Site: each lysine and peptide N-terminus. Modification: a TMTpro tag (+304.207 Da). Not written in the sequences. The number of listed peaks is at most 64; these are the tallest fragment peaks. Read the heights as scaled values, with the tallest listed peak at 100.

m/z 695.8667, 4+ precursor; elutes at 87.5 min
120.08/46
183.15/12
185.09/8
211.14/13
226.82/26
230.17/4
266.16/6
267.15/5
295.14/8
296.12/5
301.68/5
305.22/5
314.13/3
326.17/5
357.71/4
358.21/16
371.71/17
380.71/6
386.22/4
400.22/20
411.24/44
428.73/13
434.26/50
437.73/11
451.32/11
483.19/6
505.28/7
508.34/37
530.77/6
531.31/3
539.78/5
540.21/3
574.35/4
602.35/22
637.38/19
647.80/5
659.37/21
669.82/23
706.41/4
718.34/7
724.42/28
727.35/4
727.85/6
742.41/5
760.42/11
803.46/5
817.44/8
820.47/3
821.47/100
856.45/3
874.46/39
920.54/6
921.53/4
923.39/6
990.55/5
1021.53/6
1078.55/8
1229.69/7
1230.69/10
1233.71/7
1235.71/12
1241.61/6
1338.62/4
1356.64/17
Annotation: 120.08 is immonium F; 183.15 is internal PI-CO; 185.09 is internal PS; 211.14 is internal PI; 267.15 is internal FF-CO; 295.14 is internal FF; 296.12 is internal PSE-H2O; 305.22 is cleaved tag; 314.13 is internal PSE; 326.17 is internal DPI; 358.21 is internal PIF; 411.24 is y5++; 434.26 is b1+; 451.32 is y1+; 483.19 is internal FGYD; 505.28 is internal PIFF; 508.34 is y2+; 531.31 is b2+; 574.35 is a3+; 602.35 is b3+; 637.38 is y3+; 659.37 is b4+; 706.41 is y4-H2O+; 724.42 is y4+; 742.41 is b5-H2O+; 760.42 is b5+; 803.46 is y5-H2O+; 817.44 is b6+; 821.47 is y5+; 856.45 is b7-H2O+; 874.46 is b7+; 920.54 is y6+; 1021.53 is b8+; 1078.55 is b9+; 1241.61 is b10+; 1338.62 is b11-H2O+; 1356.64 is b11+
Candidates, best first:
- EPAGTGGFGYDPIFFVPSEGK - 99%
Elemental formula: C118[13C]14H192N24[15N]4O37 | Theoretical neutral mass: 2779.4354 Da | Intensity explained: 72%

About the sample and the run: Digestion protease: trypsin. Instrument: Orbitrap Fusion Lumos.